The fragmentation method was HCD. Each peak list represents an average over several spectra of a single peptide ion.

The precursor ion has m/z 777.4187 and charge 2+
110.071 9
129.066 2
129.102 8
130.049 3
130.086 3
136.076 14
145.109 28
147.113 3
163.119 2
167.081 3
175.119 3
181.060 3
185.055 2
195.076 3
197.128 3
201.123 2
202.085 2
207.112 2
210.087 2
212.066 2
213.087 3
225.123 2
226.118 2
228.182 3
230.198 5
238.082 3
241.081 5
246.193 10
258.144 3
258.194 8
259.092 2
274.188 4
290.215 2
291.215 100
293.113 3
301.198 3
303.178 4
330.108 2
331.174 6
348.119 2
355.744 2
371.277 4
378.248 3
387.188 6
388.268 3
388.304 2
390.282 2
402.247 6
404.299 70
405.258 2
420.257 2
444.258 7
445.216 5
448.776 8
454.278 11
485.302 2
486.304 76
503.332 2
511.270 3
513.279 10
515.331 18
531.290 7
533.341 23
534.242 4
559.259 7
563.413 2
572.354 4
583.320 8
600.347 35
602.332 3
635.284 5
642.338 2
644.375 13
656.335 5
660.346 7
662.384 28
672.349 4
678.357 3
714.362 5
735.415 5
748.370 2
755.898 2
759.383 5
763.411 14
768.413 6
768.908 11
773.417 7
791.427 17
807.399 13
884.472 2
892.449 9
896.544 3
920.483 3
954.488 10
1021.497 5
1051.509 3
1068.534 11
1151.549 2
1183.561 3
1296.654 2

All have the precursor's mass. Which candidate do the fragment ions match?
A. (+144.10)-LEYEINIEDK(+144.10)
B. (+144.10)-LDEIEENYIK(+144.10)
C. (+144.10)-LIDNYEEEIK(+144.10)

Select C ((+144.10)-LIDNYEEEIK(+144.10)). In terms of matched b and y ions, the counts are 3 for A, 4 for B and 16 for C.

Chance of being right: 99%
Explained peaks: {"immonium Y": 136.076, "tag ion": 145.109, "a(1)+": 230.198, "int EE-H2O": 241.081, "b(1)+": 258.194, "int EE": 259.092, "y(1)-NH3+": 274.188, "y(1)+": 291.215, "int YE": 293.113, "b(2)+": 371.277, "y(2)+": 404.299, "b(3)+": 486.304, "y(3)-H2O+": 515.331, "y(3)+": 533.341, "a(4)+": 572.354, "b(4)-NH3+": 583.320, "b(4)+": 600.347, "y(4)-H2O+": 644.375, "y(4)+": 662.384, "a(5)+": 735.415, "b(5)+": 763.411, "precursor-H2O++": 768.413, "precursor-NH3++": 768.908, "y(5)-H2O+": 773.417, "y(5)+": 791.427, "b(6)+": 892.449, "y(6)+": 954.488, "b(7)+": 1021.497, "y(7)-NH3+": 1051.509, "y(7)+": 1068.534, "y(8)+": 1183.561, "y(9)+": 1296.654}